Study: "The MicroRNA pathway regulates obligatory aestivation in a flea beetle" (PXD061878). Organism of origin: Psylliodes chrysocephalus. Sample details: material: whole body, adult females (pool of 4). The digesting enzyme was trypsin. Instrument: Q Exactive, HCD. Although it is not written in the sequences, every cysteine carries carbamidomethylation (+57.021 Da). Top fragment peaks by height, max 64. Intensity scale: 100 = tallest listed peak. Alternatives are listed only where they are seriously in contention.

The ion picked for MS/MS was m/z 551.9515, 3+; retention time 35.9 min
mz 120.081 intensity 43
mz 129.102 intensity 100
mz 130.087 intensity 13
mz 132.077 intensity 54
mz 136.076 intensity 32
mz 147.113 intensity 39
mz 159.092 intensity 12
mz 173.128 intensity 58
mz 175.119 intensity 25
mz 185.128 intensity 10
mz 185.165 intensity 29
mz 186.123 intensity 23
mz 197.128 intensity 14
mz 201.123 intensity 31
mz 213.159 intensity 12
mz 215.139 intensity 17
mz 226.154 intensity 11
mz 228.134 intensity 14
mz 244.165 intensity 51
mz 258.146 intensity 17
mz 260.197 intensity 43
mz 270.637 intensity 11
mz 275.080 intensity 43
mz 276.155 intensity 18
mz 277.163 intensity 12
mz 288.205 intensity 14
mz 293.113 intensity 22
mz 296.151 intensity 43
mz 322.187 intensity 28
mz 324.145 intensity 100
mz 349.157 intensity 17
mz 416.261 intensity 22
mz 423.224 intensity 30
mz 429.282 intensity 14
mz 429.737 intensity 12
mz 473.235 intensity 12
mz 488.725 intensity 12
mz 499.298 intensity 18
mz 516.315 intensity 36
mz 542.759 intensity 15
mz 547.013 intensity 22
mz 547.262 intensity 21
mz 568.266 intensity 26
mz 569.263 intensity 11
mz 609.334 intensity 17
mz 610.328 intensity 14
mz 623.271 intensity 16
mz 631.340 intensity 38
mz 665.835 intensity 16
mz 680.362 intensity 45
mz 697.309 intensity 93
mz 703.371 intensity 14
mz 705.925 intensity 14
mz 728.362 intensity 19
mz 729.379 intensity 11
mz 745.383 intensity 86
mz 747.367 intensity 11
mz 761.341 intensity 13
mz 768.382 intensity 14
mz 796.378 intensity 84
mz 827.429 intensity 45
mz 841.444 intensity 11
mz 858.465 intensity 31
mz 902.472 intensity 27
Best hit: HWPFEVLNDSGKPK
P(correct): 0.99
Mods: none
Molecular formula: C77H112N20O21
Monoisotopic mass: 1652.8311 Da
Share of listed intensity explained: 53%
Bond coverage: 10 of 13
Protein match: Heat shock 70 kDa protein cognate 4 (PSYICH_LOCUS11085, A0A9P0D3D0)
Location: 90-103
Taxon: Psylliodes chrysocephalus
Order not fixed by the main ion series: H1-W2, P3-F4, G11-K12
Fragment matches: 147.113 -> y1; 244.165 -> y2; 429.282 -> y4; 516.315 -> y5; 631.340 -> y6; 745.383 -> y7; 858.465 -> y8; 429.737 -> y8++; 324.145 -> b2; 568.266 -> b4; 697.309 -> b5; 349.157 -> b5++; 796.378 -> b6; 129.102 -> y1-H2O; 130.087 -> y1-NH3; 226.154 -> y2-H2O; 728.362 -> y7-NH3; 841.444 -> y8-NH3; 296.151 -> a2; 768.382 -> a6; 185.165 -> int VL-CO; 186.123 -> int GK; 213.159 -> int VL; 228.134 -> int LN; 120.081 -> Imm-F; 159.092 -> Imm-W